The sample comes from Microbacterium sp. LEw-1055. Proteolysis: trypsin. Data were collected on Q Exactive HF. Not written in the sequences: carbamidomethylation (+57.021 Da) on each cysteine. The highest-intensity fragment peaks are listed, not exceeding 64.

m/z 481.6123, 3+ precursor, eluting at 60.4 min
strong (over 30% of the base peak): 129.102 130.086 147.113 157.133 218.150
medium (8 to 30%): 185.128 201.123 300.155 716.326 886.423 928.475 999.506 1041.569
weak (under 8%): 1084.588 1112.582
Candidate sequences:
* LADLESRDVLLAK (0.99)
Molecular formula: C63H111N17O21
Monoisotopic mass: 1441.8140 Da
Cleavages seen: 6 of 12
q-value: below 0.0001
Order not shown by the fragments: L1-A2, L4-V9
What each peak is:
129.10: y1-H2O
130.09: y1-NH3
147.11: y1
157.13: a2
185.13: b2
201.12: y2-NH3
218.15: y2
300.16: b3
999.51: b9
1112.58: b10